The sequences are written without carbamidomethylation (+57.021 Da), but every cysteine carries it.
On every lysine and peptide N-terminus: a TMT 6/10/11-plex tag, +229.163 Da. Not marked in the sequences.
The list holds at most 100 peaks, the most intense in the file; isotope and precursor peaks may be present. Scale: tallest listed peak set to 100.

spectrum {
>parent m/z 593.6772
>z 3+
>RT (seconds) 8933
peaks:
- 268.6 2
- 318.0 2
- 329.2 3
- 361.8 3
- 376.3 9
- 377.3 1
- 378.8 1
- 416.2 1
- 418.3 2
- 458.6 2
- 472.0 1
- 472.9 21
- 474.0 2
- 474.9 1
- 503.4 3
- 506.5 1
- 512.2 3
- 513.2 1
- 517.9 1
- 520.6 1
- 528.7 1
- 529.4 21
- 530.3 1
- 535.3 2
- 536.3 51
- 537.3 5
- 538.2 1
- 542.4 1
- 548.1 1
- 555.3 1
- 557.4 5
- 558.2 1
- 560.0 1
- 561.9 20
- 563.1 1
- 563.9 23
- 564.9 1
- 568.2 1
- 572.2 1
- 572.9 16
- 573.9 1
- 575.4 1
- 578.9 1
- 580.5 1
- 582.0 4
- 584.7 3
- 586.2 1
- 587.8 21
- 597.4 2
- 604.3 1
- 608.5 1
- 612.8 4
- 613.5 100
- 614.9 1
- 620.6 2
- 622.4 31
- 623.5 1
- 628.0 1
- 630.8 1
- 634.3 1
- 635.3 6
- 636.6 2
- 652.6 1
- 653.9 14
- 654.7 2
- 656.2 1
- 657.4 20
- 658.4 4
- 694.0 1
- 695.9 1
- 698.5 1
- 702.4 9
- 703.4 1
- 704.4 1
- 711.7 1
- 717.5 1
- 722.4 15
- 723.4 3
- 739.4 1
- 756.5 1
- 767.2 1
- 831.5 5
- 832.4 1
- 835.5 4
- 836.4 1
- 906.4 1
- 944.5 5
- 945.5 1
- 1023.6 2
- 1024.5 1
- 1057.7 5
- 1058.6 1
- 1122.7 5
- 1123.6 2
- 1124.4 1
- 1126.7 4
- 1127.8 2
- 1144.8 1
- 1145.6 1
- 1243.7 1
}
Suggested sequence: M(+15.99)ININILSVCK
Estimated confidence: secure, 99%
Next best: none in contention
Bonds covered: 6 of 10
Assignments:
* 361.8 = y4(2+)
* 376.3 = y1
* 418.3 = y5(2+)
* 472.9 = b6(2+)
* 529.4 = b7(2+)
* 536.3 = y2
* 537.3 = y2 M+1
* 563.9 = b8-H2O(2+)
* 572.9 = b8(2+)
* 587.8 = prec-H2O(3+)
* 613.5 = b9-H2O(2+)
* 622.4 = b9(2+)
* 635.3 = y3
* 702.4 = b10(2+) or y10(2+)
* 722.4 = y4
* 723.4 = y4 M+1
* 831.5 = b5
* 832.4 = b5 M+1
* 835.5 = y5
* 836.4 = y5 M+1
* 944.5 = b6
* 945.5 = b6 M+1
* 1057.7 = b7
* 1058.6 = b7 M+1
* 1126.7 = b8-H2O
* 1127.8 = b8-H2O M+1

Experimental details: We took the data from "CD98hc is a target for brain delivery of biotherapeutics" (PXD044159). The sample is from Homo sapiens. Cleaved with trypsin. Fragment spectra were generated by CID and measured on Orbitrap Fusion. Fragment masses are of low resolution, good to about 0.5 m/z.